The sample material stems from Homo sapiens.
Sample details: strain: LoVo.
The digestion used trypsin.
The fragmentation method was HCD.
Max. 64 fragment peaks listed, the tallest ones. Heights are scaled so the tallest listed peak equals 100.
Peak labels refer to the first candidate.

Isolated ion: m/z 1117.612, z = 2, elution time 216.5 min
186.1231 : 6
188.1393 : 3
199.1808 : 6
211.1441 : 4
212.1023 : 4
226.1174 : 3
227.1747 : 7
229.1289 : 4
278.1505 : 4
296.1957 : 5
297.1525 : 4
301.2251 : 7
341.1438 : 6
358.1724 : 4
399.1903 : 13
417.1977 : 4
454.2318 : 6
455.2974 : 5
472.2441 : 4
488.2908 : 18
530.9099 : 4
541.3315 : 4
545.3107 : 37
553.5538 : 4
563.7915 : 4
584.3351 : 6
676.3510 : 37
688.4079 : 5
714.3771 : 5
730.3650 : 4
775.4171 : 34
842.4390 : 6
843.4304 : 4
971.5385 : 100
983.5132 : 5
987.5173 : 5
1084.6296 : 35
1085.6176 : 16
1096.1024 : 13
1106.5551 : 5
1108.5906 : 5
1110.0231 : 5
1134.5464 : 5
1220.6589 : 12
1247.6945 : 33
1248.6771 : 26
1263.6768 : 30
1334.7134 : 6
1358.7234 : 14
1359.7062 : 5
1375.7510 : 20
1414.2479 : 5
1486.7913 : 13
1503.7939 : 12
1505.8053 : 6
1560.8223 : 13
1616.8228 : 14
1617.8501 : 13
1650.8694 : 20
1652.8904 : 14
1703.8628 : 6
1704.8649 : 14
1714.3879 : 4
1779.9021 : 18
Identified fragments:
- 186.1231: internal-GK
- 211.1441: internal-LP
- 278.1505: y2
- 296.1957: internal-PVV
- 455.2974: b4
- 488.2908: y4
- 545.3107: y5
- 584.3351: b5
- 676.3510: y6
- 714.3771: b6-NH3
- 775.4171: y7
- 842.4390: b7-NH3
- 971.5385: y9
- 987.5173: b8
- 1084.6296: y10
- 1108.5906: precursor-H2O^2
- 1247.6945: y11
- 1263.6768: b10
- 1358.7234: y12-NH3
- 1375.7510: y12
- 1486.7913: y13-NH3
- 1503.7939: y13
- 1650.8694: y14
- 1779.9021: y15
Best hit: (+43.01)-ILGKEFQQYLPVVMGPLMK (prob. 75%) or ILGK(+43.01)EFQQYLPVVMGPLMK (prob. 25%)
From protein: Importin-5 (IPO5, O00410)
Protein positions: 614-632
Taxon: Homo sapiens
Measured neutral mass: 2233.209 Da